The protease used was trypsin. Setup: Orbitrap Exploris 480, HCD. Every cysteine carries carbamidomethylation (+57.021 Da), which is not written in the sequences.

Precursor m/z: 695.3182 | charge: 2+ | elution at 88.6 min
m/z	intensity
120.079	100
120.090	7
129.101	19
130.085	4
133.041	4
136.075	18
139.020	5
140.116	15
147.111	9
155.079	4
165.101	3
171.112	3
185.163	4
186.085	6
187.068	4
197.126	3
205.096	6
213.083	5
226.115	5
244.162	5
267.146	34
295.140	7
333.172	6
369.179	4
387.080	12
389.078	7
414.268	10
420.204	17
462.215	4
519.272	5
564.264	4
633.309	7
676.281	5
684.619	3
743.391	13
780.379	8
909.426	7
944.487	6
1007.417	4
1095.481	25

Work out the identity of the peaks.
y1 +K at 147.111 | y3 +AD at 333.172 | y4 +S at 420.204 | y5 +V at 519.272 | y6 +N at 633.309 | y7 +F at 780.379 | y8 +E at 909.426 | y10 +GE at 1095.481 | b2 +FF at 295.140 | y1-H2O at 129.101 | y1-NH3 at 130.085 | a2 at 267.146 | internal GE at 187.068 | internal FG at 205.096 | immonium F at 120.079

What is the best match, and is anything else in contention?
FFGEEFNVSADK - 99%